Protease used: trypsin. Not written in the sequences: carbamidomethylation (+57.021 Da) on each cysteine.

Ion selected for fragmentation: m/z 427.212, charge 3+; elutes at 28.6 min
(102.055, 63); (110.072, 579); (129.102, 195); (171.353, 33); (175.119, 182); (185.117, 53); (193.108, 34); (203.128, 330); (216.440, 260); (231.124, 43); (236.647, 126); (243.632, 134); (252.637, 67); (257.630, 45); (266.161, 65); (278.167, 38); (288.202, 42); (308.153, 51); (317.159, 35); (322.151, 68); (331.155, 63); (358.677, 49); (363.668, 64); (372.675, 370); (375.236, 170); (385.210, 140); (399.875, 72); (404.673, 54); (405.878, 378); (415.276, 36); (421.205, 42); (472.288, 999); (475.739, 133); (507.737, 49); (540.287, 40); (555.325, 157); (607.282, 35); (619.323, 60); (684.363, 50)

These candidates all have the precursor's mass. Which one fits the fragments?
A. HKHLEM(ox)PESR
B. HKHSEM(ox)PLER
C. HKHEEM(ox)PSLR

Option C: HKHEEM(ox)PSLR.

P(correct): 99%
Annotation: 102.06 = immonium E, 110.07 = immonium H, 175.12 = y1+, 193.11 = b3-H2O++, 236.65 = y4++, 257.63 = b4-H2O++, 266.16 = b2+, 288.20 = y2+, 322.15 = b5-H2O++, 331.16 = b5++, 375.24 = y3+, 385.21 = b3-H2O+, 404.67 = b6++, 405.88 = precursor-CH4SO+++, 421.21 = precursor-H2O+++, 472.29 = y4+, 475.74 = y8-CH4SO++, 507.74 = y8++, 555.33 = y5-CH4SO+, 619.32 = y5+, 684.36 = y6-CH4SO+